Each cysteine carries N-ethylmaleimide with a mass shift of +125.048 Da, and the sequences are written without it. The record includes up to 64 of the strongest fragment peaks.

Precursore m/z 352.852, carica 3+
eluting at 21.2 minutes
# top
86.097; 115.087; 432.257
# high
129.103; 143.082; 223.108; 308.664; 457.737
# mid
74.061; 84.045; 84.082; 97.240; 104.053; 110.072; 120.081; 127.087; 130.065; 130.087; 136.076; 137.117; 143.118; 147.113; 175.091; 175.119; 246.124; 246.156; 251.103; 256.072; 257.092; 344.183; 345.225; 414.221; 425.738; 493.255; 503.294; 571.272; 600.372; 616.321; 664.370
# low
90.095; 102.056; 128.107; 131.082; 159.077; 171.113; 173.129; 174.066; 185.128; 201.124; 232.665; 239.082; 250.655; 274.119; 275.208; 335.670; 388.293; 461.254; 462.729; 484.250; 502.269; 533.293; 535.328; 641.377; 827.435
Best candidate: AASYEM[Oxidation]LKK (very high, 99%)
Molecular formula: C46H77N11O15S; Monoisotopic mass: 1055.5321 Da; Matched intensity: 46%; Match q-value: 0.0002; Protein: RE66761p (Tom70, Q8MT29); Taxon: Drosophila melanogaster; Observed mass: 1055.534 Da
Matched peaks:
m/z 147.113: y1+
m/z 74.061: y1++
m/z 275.208: y2+
m/z 388.293: y3+
m/z 535.328: y4+
m/z 664.370: y5+
m/z 827.435: y6+
m/z 414.221: y6++
m/z 457.737: y7++
m/z 493.255: y8++
m/z 143.082: b2+
m/z 129.103: y1-H2O+
m/z 130.087: y1-NH3+
m/z 600.372: y5-CH4SO+
m/z 425.738: y7-CH4SO++
m/z 461.254: y8-CH4SO++
m/z 484.250: y8-H2O++
m/z 115.087: a2+
m/z 84.045: imm. E-H2O
m/z 84.082: imm. K-NH3
m/z 86.097: imm. L/I
m/z 102.056: imm. E
m/z 104.053: imm. M
m/z 136.076: imm. Y

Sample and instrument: The sample was sourced from Drosophila melanogaster. Experimental condition: strain: S2R+; material: cells; silac mix: Hakai knockdown (heavy) vs lacZ control knockdown (light), forward. Digestion of the proteins employed trypsin. The fragmentation method was HCD, and the measurements were made on Q Exactive Plus.